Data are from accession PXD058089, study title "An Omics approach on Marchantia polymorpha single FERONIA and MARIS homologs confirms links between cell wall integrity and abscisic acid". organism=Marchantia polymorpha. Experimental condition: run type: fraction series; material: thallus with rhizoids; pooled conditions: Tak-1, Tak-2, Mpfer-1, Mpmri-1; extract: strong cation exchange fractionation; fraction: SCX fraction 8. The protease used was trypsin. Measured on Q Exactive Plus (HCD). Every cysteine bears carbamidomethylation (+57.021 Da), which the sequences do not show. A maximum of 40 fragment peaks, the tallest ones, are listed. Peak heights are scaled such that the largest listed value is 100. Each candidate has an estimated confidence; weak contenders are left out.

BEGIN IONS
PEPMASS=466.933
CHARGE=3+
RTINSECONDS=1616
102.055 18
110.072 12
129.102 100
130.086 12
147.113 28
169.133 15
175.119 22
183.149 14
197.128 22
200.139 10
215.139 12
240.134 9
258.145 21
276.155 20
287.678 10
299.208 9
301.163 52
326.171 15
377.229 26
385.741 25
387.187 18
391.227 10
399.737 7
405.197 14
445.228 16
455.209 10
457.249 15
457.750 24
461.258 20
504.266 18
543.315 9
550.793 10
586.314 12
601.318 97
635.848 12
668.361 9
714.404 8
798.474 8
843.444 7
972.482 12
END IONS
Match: KVAKEELPVEEK - 99%
Modified residues: none | Chemical formula: C62H107N15O21 | Calculated monoisotopic mass: 1397.7766 Da | Matched intensity: 74% | Neutral mass: 1397.777 Da | Residues whose order the peaks leave open: none
Peak assignments: 102.055 -> imm(E) | 129.102 -> y1-H2O | 130.086 -> y1-NH3 | 147.113 -> y1 | 169.133 -> int(PV-CO) | 197.128 -> int(PV) | 200.139 -> int(AK) | 258.145 -> y2-H2O | 276.155 -> y2 | 299.208 -> b3 | 301.163 -> y5^2+ | 326.171 -> int(PVE) | 387.187 -> y3-H2O | 391.227 -> b7-NH3^2+ | 399.737 -> b7^2+ | 405.197 -> y3 | 461.258 -> precursor-NH3^3+ | 504.266 -> y4 | 550.793 -> y9^2+ | 586.314 -> y10^2+ | 601.318 -> y5 | 635.848 -> y11^2+ | 668.361 -> b6-NH3 | 714.404 -> y6 | 798.474 -> b7 | 843.444 -> y7 | 972.482 -> y8